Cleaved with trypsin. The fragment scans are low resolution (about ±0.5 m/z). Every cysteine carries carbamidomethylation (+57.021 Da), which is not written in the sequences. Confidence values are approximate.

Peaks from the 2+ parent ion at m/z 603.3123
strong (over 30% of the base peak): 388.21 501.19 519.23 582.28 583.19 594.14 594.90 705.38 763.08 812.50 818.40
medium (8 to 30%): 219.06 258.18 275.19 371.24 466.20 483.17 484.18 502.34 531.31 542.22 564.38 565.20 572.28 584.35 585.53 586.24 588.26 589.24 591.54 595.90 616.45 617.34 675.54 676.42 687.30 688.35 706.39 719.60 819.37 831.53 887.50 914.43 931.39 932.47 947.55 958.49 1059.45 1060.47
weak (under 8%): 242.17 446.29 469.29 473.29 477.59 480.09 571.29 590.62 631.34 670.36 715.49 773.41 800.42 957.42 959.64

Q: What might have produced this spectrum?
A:
1. GSNELVSMIQK 99%

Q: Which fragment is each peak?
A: 242.17 = b3-NH3, 275.19 = y2, 371.24 = y3-NH3, 388.21 = y3, 473.29 = a5, 483.17 = b5-H2O, 484.18 = b5-NH3, 501.19 = b5, 502.34 = b5 isotope, 519.23 = y4, 531.31 = y9^2+, 572.28 = a6, 582.28 = b6-H2O, 588.26 = y5-H2O, 589.24 = y5-NH3, 594.14 = prec-H2O^2+, 670.36 = b7-NH3, 687.30 = b7, 705.38 = y6, 706.39 = y6 isotope, 818.40 = y7, 819.37 = y7 isotope, 914.43 = b9-NH3, 931.39 = b9, 947.55 = y8, 1059.45 = b10, 1060.47 = b10 isotope